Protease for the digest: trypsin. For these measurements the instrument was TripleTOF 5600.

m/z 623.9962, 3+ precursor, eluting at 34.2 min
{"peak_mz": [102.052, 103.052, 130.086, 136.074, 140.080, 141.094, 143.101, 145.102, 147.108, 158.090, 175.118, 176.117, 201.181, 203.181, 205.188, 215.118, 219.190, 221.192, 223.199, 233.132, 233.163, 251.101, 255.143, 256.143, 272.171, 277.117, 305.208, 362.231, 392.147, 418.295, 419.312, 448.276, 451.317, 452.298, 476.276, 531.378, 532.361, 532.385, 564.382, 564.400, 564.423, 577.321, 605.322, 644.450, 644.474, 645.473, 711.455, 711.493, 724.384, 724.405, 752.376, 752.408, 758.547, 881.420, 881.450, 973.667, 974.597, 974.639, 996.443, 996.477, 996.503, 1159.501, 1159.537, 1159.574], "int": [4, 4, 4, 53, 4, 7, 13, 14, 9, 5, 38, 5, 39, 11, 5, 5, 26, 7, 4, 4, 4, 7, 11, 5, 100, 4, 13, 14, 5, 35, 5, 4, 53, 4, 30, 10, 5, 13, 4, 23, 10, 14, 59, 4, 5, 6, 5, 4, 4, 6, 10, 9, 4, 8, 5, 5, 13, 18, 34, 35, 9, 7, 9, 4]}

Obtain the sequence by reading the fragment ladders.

Precursor m/z 623.9962, charge 3+, neutral mass 1868.967 Da.

b fragments, read from the N-terminus, starting with one proton (1.007):
b1 362.231: +361.224 = G with the terminal +304.21
b2 476.276: +114.045 = N
b3 605.322: +129.046 = E
b4 752.376: +147.054 = F
b5 881.420: +129.044 = E
b6 996.443: +115.023 = D
From the last b ion to the whole peptide (MH+, less water): 855.52 = residues left unassigned

Putting the steps together: [iTRAQ8plex]-GNEFED[855.52]. This is not a full sequence.

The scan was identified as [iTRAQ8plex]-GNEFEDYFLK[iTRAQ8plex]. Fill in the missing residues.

Gap 855.52 -> YFLK[iTRAQ8plex] (855.516)
Total: 1868.977 Da calculated, 1868.967 Da from the precursor.

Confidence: secure
Ions assigned:
136.074  imm. Y
305.208  whole tag
362.231  b1
448.276  a2
451.317  y1
476.276  b2
564.400  y2
577.321  a3
605.322  b3
752.376  b4
881.420  b5
996.443  b6
1159.537  b7